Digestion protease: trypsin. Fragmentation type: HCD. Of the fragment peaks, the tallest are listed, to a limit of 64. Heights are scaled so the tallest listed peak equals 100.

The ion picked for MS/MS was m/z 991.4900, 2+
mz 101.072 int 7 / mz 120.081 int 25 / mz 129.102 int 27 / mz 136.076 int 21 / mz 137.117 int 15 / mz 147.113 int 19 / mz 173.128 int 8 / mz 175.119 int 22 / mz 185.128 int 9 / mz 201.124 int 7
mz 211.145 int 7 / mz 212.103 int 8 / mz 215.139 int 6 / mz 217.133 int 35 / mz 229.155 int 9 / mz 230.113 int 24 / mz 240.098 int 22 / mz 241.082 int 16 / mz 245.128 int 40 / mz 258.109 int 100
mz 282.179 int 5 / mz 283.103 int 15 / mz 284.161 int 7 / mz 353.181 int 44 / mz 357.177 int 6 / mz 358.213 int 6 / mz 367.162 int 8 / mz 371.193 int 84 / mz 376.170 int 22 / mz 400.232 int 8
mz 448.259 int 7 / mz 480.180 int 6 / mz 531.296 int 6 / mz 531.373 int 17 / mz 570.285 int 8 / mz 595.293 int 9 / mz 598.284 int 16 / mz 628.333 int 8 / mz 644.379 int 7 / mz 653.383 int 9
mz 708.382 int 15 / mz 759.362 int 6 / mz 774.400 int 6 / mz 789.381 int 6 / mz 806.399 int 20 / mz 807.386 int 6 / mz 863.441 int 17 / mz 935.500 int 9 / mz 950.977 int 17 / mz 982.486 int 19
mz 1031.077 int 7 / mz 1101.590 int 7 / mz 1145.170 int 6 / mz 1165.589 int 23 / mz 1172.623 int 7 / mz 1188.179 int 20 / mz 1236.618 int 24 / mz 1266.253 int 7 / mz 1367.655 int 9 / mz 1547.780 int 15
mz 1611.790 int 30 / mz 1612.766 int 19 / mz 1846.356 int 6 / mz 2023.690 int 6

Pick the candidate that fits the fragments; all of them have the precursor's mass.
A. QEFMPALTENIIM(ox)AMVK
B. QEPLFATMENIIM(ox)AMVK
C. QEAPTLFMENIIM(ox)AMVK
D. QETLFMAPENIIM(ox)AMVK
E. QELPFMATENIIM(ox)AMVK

Option E: QELPFMATENIIM(ox)AMVK. Tally of matched b and y ions: 7 for A, 7 for B, 6 for C, 6 for D and 12 for E.

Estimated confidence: probable, 95%
Peak labels: 101.072 a1; 120.081 imm. F; 129.102 y1-H2O; 147.113 y1; 211.145 internal LP; 217.133 internal PF-CO; 229.155 y2-NH3; 230.113 a2; 240.098 b2-H2O; 241.082 b2-NH3; 245.128 internal PF; 258.109 b2; 353.181 b3-H2O; 357.177 internal ENI; 358.213 internal LPF; 371.193 b3; 376.170 internal PFM; 448.259 y4; 531.296 y5-CH4SO; 595.293 y5; 598.284 b5-NH3; 644.379 y6-CH4SO; 708.382 y6; 774.400 y14-CH4SO++; 806.399 y14++; 935.500 y8; 982.486 precursor-H2O++; 1101.590 y10-CH4SO; 1165.589 y10; 1236.618 y11; 1367.655 y12; 1611.790 y14